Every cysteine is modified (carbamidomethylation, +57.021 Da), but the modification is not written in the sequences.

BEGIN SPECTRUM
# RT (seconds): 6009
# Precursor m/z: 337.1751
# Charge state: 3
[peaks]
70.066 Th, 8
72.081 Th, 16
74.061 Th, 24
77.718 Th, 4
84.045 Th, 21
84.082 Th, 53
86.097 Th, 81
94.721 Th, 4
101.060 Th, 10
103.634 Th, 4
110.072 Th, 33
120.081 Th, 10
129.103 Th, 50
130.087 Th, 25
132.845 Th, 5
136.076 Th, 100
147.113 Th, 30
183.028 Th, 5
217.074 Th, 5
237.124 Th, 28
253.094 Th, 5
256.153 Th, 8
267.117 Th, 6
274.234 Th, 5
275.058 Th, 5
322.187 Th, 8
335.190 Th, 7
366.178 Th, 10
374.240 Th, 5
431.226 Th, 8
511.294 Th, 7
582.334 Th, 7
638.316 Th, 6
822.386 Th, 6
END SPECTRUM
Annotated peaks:
- imm. Y, 136.076
- imm. L/I, 86.097
- imm. K-NH3, 84.082
- y1-H2O, 129.103
- imm. H, 110.072
- y1, 147.113
- a2, 237.124
- y1-NH3, 130.087
- y1++, 74.061
- b6-H2O++, 366.178
- y4++, 256.153
- internal AHL, 322.187
- y4, 511.294
- y5, 582.334
- y3, 374.240
Interpretation: TYYAHLNK
Probability: 95%
Molecular formula: C47H68N12O13; Error: +0.6 ppm; Matched intensity: 77%; Bonds covered: 4 of 7; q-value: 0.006

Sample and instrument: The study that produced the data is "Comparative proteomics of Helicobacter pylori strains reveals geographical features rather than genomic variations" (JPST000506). The sample: organism: Helicobacter pylori. Enzyme used for proteolysis: trypsin.